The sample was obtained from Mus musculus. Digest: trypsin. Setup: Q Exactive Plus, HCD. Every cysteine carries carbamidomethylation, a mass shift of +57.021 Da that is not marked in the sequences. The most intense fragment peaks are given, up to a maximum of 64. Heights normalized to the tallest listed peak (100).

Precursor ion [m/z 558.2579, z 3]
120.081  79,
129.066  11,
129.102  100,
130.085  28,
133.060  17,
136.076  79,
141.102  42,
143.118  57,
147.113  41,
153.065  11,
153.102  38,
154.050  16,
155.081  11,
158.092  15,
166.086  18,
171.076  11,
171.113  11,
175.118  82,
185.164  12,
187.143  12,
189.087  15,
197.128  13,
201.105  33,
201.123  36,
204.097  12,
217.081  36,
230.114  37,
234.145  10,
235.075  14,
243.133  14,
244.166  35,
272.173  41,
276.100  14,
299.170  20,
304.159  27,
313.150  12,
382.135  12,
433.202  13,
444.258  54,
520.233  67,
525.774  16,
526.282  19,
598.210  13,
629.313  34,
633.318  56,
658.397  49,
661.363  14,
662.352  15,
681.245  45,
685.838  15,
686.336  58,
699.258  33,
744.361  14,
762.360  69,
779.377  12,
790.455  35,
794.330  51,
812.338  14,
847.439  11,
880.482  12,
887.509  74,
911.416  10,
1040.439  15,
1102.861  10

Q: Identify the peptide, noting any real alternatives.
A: DEHSETIVELSEER
Match probability: 0.99

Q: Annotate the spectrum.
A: 158.092 = y1-NH3 | 175.118 = y1 | 217.081 = a2 | 304.159 = y2 | 382.135 = b3 | 433.202 = y3 | 520.233 = y4 | 598.210 = b5 | 633.318 = y5 | 681.245 = b6-H2O | 699.258 = b6 | 762.360 = y6 | 779.377 = y13²⁺ | 794.330 = b7-H2O | 812.338 = b7 | 911.416 = b8 | 1040.439 = b9